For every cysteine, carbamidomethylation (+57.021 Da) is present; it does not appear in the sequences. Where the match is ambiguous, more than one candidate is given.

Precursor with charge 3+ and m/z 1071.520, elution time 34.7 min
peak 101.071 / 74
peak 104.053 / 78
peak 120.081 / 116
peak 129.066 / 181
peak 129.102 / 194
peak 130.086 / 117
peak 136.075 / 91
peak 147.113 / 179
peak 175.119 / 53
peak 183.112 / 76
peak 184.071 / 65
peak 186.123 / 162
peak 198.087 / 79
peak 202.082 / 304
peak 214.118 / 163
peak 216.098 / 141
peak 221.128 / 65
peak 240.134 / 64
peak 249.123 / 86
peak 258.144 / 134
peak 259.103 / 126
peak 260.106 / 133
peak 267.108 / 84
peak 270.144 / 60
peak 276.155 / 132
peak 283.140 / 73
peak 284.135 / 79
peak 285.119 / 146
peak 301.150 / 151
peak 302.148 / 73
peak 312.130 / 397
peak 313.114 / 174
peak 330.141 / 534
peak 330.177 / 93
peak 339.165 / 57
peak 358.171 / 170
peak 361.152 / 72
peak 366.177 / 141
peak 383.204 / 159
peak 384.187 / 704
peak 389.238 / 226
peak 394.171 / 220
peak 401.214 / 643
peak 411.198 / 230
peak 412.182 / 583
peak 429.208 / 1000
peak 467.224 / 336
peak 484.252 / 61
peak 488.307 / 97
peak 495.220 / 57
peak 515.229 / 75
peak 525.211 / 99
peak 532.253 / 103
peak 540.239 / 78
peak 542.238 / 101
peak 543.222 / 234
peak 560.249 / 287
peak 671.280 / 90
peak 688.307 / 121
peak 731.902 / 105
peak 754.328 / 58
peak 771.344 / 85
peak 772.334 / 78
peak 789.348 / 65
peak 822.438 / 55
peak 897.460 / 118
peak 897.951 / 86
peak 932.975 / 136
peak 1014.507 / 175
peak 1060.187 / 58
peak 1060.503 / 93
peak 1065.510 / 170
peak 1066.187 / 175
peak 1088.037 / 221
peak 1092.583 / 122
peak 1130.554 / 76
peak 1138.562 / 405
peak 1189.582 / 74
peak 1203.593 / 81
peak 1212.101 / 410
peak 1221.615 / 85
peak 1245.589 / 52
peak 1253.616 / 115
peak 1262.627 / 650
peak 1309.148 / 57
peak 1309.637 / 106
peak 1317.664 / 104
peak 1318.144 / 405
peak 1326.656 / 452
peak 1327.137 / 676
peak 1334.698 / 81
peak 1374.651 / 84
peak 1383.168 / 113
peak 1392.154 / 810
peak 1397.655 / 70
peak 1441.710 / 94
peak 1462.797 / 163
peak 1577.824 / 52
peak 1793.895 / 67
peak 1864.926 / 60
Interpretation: AGSNVMQTFTFYASEDKLENRGNYVLEK with an M+1 precursor
ID confidence: fairly confident, 90%
Mods: none
Formula: C141H215N37O47S
Matched intensity: 77%
Source protein: Betaine--homocysteine S-methyltransferase 1 (BHMT, Q93088)
Taxon: Homo sapiens
Neutral mass: 3211.538 Da (M+1 peak)
Order taken from the database: A1-G2, S14-E15, N20-R21, N23-Y24
Assignments: a2 101.071 | immonium M 104.053 | immonium F 120.081 | b2 129.066 | y1-H2O 129.102 | y1-NH3 130.086 | immonium Y 136.075 | y1 147.113 | SN-H2O internal 184.071 | NV-CO internal 186.123 | b3-H2O 198.087 | SN internal 202.082 | NV internal 214.118 | b3 216.098 | TF-CO internal 221.128 | TF internal 249.123 | y2-H2O 258.144 | GSN internal 259.103 | MQ internal 260.106 | y2 276.155 | SNV-H2O internal 283.140 | SNV internal 301.150 | a4 302.148 | b4-H2O 312.130 | b4-NH3 313.114 | b4 330.141 | GSNV internal 358.171 | MQT internal 361.152 | y6^2+ 383.204 | y3 389.238 | a5 401.214 | b5-H2O 411.198 | b5-NH3 412.182 | b5 429.208 | y4 488.307 | a6 532.253 | b6-H2O 542.238 | b6-NH3 543.222 | b6 560.249 | b7-NH3 671.280 | b7 688.307 | y12^2+ 731.902 | b8-H2O 771.344 | b8-NH3 772.334 | b8 789.348 | y7 822.438 | y15^2+ 897.460 | y16^2+ 932.975 | y17^2+ 1014.507 | b19^2+ 1060.503 | p-NH3^3+ 1065.510 | y18^2+ 1088.037 | y9 1092.583 | y19^2+ 1138.562 | y10-H2O 1203.593 | y20^2+ 1212.101 | y10 1221.615 | y21-H2O^2+ 1253.616 | y21^2+ 1262.627 | y11-NH3 1317.664 | y22-NH3^2+ 1318.144 | y22^2+ 1326.656 | y11 1334.698 | y23-H2O^2+ 1383.168 | y23^2+ 1392.154 | y24^2+ 1441.710 | y12 1462.797 | y13 1577.824 | y15 1793.895 | y16 1864.926

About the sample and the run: Sample organism: Homo sapiens. Enzyme used for proteolysis: trypsin. Fragmentation = HCD.